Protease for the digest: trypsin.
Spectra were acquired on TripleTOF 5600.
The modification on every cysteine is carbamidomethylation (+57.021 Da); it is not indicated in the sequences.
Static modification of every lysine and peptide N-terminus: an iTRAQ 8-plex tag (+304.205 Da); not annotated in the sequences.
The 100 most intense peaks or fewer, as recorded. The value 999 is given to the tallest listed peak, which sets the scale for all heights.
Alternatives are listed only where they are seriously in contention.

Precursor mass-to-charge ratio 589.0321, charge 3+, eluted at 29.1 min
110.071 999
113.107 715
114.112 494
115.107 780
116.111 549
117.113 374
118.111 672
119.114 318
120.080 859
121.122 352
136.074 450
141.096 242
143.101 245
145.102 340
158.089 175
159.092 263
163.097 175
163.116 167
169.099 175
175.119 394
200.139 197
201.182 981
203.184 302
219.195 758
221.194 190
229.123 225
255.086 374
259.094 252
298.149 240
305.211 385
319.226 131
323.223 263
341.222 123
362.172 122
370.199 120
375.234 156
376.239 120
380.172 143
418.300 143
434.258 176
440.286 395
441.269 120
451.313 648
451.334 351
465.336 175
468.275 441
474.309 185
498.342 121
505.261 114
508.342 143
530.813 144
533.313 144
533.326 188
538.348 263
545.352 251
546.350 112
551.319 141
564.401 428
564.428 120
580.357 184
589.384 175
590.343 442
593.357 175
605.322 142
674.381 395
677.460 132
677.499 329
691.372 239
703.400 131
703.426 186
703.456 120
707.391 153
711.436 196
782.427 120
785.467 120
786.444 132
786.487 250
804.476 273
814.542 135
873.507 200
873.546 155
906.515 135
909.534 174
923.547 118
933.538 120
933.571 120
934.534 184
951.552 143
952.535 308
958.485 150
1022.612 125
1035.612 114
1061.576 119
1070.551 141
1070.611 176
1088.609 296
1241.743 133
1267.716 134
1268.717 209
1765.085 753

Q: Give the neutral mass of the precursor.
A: Take the m/z, subtract 1.00728, multiply what remains by 3, and you get 1764.074 Da.

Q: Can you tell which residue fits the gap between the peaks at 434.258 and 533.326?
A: Spacing 99.068 -> valine (V), residue mass 99.068.

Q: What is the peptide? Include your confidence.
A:
1. EVGLTFHLLK | 99%

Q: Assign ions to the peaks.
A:
mz,ion
451.313,y1
564.401,y2
677.499,y3
814.542,y4
434.258,b1
533.326,b2
703.426,b4
804.476,b5
951.552,b6
1088.609,b7
933.538,b6-H2O
1070.611,b7-H2O
923.547,a6
1765.085,precursor
110.071,Imm-H
305.211,whole tag
113.107,tag reporter
114.112,tag reporter
115.107,tag reporter
116.111,tag reporter
117.113,tag reporter
118.111,tag reporter
119.114,tag reporter
121.122,tag reporter

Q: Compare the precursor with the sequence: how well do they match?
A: A theoretical m/z of 589.0326 puts the error at -0.8 ppm.

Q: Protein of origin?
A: trihydroxystilbene synthase (Ahy_B06g084455, A0A444YRY3), residues 260 to 269; the same sequence is also encoded elsewhere (other genes: 9).

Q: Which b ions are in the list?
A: b1, b2, b4, b5, b6 and b7.

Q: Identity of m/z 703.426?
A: The identity of the m/z 703.426 peak is b4: the first 4 residues (EVGL), charge 1+.